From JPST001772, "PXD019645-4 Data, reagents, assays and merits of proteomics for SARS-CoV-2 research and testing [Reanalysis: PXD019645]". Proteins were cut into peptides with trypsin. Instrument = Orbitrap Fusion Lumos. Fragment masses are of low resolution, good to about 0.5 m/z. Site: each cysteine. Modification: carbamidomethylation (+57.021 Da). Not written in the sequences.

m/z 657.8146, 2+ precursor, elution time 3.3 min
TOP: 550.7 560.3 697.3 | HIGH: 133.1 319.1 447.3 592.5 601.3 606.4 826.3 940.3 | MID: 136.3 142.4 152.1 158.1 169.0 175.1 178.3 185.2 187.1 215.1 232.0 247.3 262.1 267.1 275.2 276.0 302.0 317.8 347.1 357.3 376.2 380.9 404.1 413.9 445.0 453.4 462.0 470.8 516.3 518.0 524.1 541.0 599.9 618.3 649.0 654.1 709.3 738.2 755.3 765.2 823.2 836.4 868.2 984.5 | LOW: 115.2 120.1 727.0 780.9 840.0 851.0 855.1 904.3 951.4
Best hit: LTCNEHLQSGR
Confidence in the match: 0.99
Modifications: only the fixed ones; Error: +0.0 ppm; Share of listed intensity explained: 61%; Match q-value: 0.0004; Measured neutral mass: 1313.615 Da
Fragment annotation:
158.1	y1-17
175.1	y1
187.1	a2
215.1	b2
232.0	y2
319.1	y3
347.1	a3
357.3	b3-18
413.9	y7^2
447.3	y4
470.8	y8^2
550.7	y9^2
560.3	y5
601.3	y10^2
618.3	b5
649.0	precursor-18^2
697.3	y6
738.2	b6-17
755.3	b6
826.3	y7
868.2	b7
940.3	y8